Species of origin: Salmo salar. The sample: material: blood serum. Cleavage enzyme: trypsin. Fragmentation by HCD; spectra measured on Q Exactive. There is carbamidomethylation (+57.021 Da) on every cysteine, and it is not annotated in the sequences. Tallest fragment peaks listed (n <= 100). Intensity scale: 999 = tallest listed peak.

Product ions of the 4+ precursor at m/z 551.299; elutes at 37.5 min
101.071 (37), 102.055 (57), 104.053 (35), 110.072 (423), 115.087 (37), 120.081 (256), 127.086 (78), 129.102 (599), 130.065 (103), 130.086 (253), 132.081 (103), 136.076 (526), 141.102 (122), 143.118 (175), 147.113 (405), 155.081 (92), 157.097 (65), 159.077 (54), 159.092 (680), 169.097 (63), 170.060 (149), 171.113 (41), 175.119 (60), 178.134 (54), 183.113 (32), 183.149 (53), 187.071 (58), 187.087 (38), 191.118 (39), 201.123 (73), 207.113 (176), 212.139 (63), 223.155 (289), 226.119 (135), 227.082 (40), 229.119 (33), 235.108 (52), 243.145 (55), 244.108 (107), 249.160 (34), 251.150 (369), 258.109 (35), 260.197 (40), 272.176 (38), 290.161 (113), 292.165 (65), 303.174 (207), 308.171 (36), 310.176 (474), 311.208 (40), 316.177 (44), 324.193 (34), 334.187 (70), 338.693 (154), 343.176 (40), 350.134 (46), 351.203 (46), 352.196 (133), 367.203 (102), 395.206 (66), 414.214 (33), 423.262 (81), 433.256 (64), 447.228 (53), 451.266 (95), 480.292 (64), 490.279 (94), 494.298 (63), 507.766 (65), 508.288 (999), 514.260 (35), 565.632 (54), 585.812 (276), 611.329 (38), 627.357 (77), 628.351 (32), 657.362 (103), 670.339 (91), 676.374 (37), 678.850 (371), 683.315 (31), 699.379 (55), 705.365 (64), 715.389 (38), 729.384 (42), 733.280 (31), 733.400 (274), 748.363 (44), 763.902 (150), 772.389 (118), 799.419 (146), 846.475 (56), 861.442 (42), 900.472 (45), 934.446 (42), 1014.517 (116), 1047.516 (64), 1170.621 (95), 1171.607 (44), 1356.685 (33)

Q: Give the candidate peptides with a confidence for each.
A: HITVGPAGIWGVNKDYAIYK - confident

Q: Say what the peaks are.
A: {"110.072": "H immonium", "127.086": "int(GP-CO)", "129.102": "y1-H2O", "130.086": "y1-NH3", "136.076": "Y immonium", "141.102": "int(PA-CO)", "143.118": "int(GI-CO)", "147.113": "y1", "155.081": "int(GP)", "157.097": "int(VG)", "159.092": "W immonium", "169.097": "int(PA)", "171.113": "int(GI)", "183.113": "int(TV-H2O)", "201.123": "int(TV)", "207.113": "int(YA-CO)", "223.155": "a2", "226.119": "int(GPA)", "235.108": "int(YA)", "243.145": "int(NK)", "244.108": "int(WG)", "251.150": "b2", "292.165": "y2-H2O", "303.174": "b6(2+)", "310.176": "y2", "334.187": "b3-H2O", "338.693": "b7(2+)", "343.176": "int(WGV)", "350.134": "int(DYA)", "352.196": "b3", "367.203": "b8(2+)", "414.214": "int(GIWG)", "423.262": "y3", "433.256": "b4-H2O", "451.266": "b4", "480.292": "a5", "490.279": "b5-H2O", "494.298": "y4", "507.766": "y8(2+)", "508.288": "b5", "565.632": "y15(3+)", "585.812": "y10(2+)", "657.362": "y5", "670.339": "y11-NH3(2+)", "676.374": "b7", "678.850": "y11(2+)", "715.389": "b8-H2O", "733.400": "b8", "763.902": "y13(2+)", "772.389": "y6", "799.419": "y14(2+)", "846.475": "b9", "900.472": "y7", "1014.517": "y8", "1170.621": "y10", "1356.685": "y11"}

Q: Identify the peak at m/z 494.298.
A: Assignment for m/z 494.298: y4, i.e. the last 4 residues (AIYK), charge 1+.

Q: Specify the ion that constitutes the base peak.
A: Peak at m/z 508.288, assigned b5: the first 5 residues (HITVG), charge 1+.

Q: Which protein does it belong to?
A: Fish-egg lectin (LOC106593762, A0A1S3QLI1), residues 83 to 102 (shared; other genes: 3).

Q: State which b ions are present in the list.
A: b2, b3, b4, b5, b6, b7, b8 and b9.